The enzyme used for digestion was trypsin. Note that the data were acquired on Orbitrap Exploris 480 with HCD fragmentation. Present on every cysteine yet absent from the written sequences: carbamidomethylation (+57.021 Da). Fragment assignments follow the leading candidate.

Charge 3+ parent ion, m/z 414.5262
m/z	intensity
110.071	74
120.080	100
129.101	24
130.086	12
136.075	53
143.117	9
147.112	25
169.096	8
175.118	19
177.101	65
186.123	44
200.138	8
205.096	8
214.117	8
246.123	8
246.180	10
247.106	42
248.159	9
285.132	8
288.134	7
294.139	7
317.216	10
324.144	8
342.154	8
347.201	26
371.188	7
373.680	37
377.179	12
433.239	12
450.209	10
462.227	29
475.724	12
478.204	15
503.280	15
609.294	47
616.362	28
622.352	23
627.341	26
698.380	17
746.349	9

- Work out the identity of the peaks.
  110.071 -> Imm-H, 120.080 -> Imm-F, 136.075 -> Imm-Y, 175.118 -> y1, 177.101 -> internal GF-CO, 205.096 -> internal GF, 285.132 -> internal FH, 342.154 -> internal GFH, 347.201 -> y3, 373.680 -> y6(2+), 462.227 -> y4, 475.724 -> y8(2+), 478.204 -> b4-H2O, 609.294 -> y5, 746.349 -> y6

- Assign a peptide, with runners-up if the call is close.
  QYGFHFDATR (prob. 99%)

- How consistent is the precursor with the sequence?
  The calculated m/z equals 414.5281; accordingly, the error equals -4.6 ppm.

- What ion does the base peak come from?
  At m/z 120.080: Imm-F, corresponding to the immonium ion of phenylalanine.